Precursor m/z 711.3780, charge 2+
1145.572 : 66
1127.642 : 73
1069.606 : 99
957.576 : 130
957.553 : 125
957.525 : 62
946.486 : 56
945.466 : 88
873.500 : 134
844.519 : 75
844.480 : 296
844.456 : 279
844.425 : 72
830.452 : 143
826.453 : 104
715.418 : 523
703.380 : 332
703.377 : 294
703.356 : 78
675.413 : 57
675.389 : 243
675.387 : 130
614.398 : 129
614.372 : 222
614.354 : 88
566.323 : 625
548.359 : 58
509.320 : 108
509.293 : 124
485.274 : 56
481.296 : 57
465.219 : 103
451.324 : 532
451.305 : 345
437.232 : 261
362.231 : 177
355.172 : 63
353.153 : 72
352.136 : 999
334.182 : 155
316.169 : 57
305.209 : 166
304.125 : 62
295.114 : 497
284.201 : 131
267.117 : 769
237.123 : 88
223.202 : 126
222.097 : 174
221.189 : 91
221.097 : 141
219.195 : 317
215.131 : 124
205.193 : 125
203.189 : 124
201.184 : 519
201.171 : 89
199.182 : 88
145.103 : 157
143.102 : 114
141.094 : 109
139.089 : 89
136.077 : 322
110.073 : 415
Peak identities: 451.324: y1+, 614.372: y2+, 715.418: y3+, 844.480: y4+, 957.553: y5+, 1127.642: y7+, 295.114: b2+, 352.136: b3+, 465.219: b4+, 826.453: y4-H2O+, 267.117: a2+, 284.201: int(GLI), 136.077: imm Y
Ranking:
#1 MYGLIETYK[iTRAQ8plex], very high, 99%
Modifications: an iTRAQ 8-plex tag on K9; Formula: C59[13C]7H104N13[15N]O18S; Mass error: -11.6 ppm

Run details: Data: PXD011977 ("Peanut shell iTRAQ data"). Origin (species): Arachis hypogaea. Digestion protease: trypsin. Instrument of acquisition: TripleTOF 5600.